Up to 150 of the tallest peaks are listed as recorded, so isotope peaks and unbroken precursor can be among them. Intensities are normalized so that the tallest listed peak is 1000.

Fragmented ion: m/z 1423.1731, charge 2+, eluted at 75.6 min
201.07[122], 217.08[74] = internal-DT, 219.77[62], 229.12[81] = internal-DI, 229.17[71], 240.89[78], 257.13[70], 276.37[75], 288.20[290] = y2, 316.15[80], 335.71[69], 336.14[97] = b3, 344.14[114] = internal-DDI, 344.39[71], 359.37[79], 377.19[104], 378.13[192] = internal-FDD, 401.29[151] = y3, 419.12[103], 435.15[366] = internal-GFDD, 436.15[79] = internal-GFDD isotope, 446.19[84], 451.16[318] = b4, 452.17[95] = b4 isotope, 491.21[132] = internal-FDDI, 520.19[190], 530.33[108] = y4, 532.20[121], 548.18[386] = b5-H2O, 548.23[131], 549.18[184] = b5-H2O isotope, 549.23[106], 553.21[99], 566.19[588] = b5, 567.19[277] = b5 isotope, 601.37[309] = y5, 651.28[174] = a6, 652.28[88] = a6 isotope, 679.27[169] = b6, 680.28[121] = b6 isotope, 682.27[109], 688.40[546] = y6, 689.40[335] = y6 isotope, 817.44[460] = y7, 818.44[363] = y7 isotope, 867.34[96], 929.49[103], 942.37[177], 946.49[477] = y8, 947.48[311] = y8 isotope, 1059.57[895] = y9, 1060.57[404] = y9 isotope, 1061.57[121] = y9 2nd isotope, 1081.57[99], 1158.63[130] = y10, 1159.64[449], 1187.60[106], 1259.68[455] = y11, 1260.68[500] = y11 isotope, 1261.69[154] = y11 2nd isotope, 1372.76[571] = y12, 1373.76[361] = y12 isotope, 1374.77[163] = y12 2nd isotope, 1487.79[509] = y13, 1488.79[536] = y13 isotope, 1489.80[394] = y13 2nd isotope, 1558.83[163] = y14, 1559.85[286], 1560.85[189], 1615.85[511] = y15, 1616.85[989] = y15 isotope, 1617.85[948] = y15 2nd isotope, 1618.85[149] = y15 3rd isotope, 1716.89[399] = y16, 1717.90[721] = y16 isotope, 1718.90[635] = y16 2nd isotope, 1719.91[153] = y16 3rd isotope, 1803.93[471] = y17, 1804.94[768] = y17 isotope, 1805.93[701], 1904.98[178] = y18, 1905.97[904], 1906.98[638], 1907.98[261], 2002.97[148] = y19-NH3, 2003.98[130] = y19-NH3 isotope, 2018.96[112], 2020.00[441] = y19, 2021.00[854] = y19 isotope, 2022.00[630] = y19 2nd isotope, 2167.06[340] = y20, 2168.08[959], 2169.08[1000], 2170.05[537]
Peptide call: MGFDDIFDTSTGADLTVLEESAELLR
Confidence: high
Modifications: none
Chemical formula: C123H193N29O46S
Calculated mass: 2844.3375 Da
Precursor mass error: -2.1 ppm
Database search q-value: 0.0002
Observed mass: 2844.332 Da
Stretches of unproven order: M1-F3, L25-R26

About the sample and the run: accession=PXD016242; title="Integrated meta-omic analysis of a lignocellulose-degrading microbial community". Recorded for this sample: organism: SEM1b microbial consortium (Ruminiclostridium thermocellum, Coprothermobacter proteolyticus, Methanothermobacter thermautotrophicus and others); material: cells from culture; medium: spruce cellulose medium; time: 18 h. Enzyme: trypsin. Instrument: Q Exactive; fragmentation: HCD.